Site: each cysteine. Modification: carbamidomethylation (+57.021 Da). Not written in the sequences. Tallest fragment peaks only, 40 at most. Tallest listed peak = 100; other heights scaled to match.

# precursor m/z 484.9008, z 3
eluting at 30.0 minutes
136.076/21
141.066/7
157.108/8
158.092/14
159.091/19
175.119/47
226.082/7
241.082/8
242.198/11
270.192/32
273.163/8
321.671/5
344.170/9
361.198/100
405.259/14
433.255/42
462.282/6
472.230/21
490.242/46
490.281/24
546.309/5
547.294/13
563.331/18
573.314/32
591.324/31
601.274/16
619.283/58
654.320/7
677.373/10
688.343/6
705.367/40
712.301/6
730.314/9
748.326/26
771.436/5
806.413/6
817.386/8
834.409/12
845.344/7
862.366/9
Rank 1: RLYGTNEEEWR - 0.99
Modifications: none; Molecular formula: C63H93N19O21; Theoretical neutral mass: 1451.6793 Da; Mass error: +0.8 ppm; Share of listed intensity explained: 91%; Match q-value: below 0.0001; Protein match: Procathepsin L (Ctsl, P06797); Species: Mus musculus; Neutral mass: 1451.681 Da; Residues whose order the peaks leave open: R1-L2
Annotated peaks: {"y1": 175.119, "y2": 361.198, "y3": 490.242, "y4": 619.283, "y5": 748.326, "y6": 862.366, "b2": 270.192, "b3": 433.255, "b4": 490.281, "b5": 591.324, "b6": 705.367, "b7": 834.409, "y1-H2O": 157.108, "y1-NH3": 158.092, "y2-NH3": 344.170, "y3-H2O": 472.230, "y4-H2O": 601.274, "y5-H2O": 730.314, "y6-NH3": 845.344, "b5-H2O": 573.314, "b6-NH3": 688.343, "b7-NH3": 817.386, "a2": 242.198, "a3": 405.259, "a4": 462.282, "a5": 563.331, "a6": 677.373, "a7": 806.413, "immonium Y": 136.076, "immonium W": 159.091}

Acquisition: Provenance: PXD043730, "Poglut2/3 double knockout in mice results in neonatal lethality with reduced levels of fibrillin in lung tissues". Sample: Mus musculus. Enzymatic digestion was performed using trypsin. Instrument: Q Exactive (fragmentation by HCD).